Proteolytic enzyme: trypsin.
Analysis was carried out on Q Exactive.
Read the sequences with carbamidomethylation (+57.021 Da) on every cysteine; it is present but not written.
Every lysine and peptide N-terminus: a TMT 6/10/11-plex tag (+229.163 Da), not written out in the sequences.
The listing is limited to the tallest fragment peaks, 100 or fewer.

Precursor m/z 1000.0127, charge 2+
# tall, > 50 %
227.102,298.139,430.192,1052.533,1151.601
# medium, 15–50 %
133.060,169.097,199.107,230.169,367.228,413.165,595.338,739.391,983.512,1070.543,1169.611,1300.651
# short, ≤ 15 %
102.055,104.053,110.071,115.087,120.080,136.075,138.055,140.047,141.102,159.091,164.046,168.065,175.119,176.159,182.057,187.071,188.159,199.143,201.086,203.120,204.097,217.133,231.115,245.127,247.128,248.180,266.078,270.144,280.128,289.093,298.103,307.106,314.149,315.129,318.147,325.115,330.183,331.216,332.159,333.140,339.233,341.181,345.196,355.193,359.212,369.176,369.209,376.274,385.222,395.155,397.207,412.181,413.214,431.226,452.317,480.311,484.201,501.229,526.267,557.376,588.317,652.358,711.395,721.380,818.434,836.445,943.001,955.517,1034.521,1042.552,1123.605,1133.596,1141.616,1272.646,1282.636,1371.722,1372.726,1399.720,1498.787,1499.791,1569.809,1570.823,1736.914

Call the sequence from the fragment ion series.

Charge 2+ and m/z 1000.0127 put the neutral mass of the precursor at 1998.011 Da.

For the y series, read from the C-terminus and start from water plus a proton (19.018):
y1 133.060: +114.042 = N
y2 204.097: +71.037 = A
y3 333.140: +129.043 = E
y4 430.192: +97.052 = P
y5 501.229: +71.037 = A
Gap from the last y ion to MH+: 1497.79 = residues left unassigned

b ladder from the N-terminus, baseline proton = 1.007:
b1 367.228: +366.221 = H with the terminal +229.16
b2 480.311: +113.083 = L/I
b3 595.338: +115.027 = D
b4 652.358: +57.020 = G
b5 739.391: +87.033 = S
b6 836.445: +97.054 = P
b7 983.512: +147.067 = F
b8 1070.543: +87.031 = S
b9 1169.611: +99.068 = V
b10 1300.651: +131.040 = M
b11 1399.720: +99.069 = V
b12 1498.787: +99.067 = V

HIDGSPFSVMVVAPEAN matches; calculated mass 1998.008 Da. The masses do not tell L from I, so that choice is not read from the ladders.

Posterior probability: 99%
Assignments: 133.060: y_1 | 204.097: y_2 | 333.140: y_3 | 430.192: y_4 | 501.229: y_5 | 367.228: b_1 | 480.311: b_2 | 595.338: b_3 | 652.358: b_4 | 739.391: b_5 | 836.445: b_6 | 983.512: b_7 | 1070.543: b_8 | 1169.611: b_9 | 1300.651: b_10 | 1399.720: b_11 | 1498.787: b_12 | 187.071: y_2-NH3 | 315.129: y_3-H2O | 412.181: y_4-H2O | 413.165: y_4-NH3 | 484.201: y_5-NH3 | 721.380: b_5-H2O | 818.434: b_6-H2O | 1052.533: b_8-H2O | 1151.601: b_9-H2O | 1282.636: b_10-H2O | 339.233: a_1 | 452.317: a_2 | 711.395: a_5 | 955.517: a_7 | 1042.552: a_8 | 1141.616: a_9 | 1371.722: a_11 | 141.102: AP-CO internal | 169.097: AP internal | 199.107: PE-CO internal | 199.143: VV internal | 201.086: EA internal | 203.120: VM-CO internal | 217.133: PF-CO internal | 227.102: PE internal | 231.115: VM internal | 245.127: PF internal | 280.128: APE-H2O internal | 298.139: APE internal | 314.149: SPF-H2O internal | 318.147: SVM internal | 330.183: VMV internal | 332.159: SPF internal | 369.176: APEA internal | 397.207: VAPE internal | 431.226: PFSV internal | 102.055: E immonium | 104.053: M immonium | 110.071: H immonium | 120.080: F immonium | 230.169: cleaved tag